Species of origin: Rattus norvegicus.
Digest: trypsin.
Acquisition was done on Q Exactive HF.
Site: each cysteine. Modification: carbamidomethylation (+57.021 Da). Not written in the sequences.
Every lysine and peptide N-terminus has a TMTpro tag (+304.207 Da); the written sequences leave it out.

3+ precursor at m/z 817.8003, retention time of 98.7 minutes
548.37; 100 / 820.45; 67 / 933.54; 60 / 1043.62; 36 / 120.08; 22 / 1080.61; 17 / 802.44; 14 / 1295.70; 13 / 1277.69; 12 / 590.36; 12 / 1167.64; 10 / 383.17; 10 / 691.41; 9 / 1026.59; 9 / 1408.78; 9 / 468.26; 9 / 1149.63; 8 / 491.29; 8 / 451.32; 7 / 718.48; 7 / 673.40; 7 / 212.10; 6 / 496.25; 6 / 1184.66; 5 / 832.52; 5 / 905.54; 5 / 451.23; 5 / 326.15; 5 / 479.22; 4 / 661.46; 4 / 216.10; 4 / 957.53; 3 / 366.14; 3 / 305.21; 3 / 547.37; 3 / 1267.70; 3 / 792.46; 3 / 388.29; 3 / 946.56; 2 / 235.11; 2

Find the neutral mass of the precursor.
The value is 2450.379 Da, the product of (m/z − 1.00728) and 3.

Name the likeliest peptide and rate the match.
WVTEIFSQIPNNGLPK
Reliability: 99%
Alternative assignments: nothing close

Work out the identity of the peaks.
immonium F at 120.08, internal-PN at 212.10, internal-SQ at 216.10, internal-FS at 235.11, cleaved tag at 305.21, internal-PNN at 326.15, internal-PNNG at 383.17, y1 at 451.32, b1 at 491.29, internal-PNNGL at 496.25, y2 at 548.37, b2 at 590.36, y3 at 661.46, b3-H2O at 673.40, b3 at 691.41, y4 at 718.48, a4 at 792.46, b4-H2O at 802.44, b4 at 820.45, y5 at 832.52, a5 at 905.54, b5 at 933.54, y6 at 946.56, y7-NH3 at 1026.59, y7 at 1043.62, b6 at 1080.61, b7-H2O at 1149.63, b7 at 1167.64, a8 at 1267.70, b8-H2O at 1277.69, b8 at 1295.70, b9 at 1408.78

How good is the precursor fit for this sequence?
The theoretical m/z is 817.8012, which gives an error of -1.1 ppm.

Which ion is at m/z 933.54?
What appears at m/z 933.54 is b5, namely the first 5 residues (WVTEI), charge 1+.

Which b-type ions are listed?
b1, b2, b3, b4, b5, b6, b7, b8 and b9.

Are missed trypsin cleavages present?
No site was missed.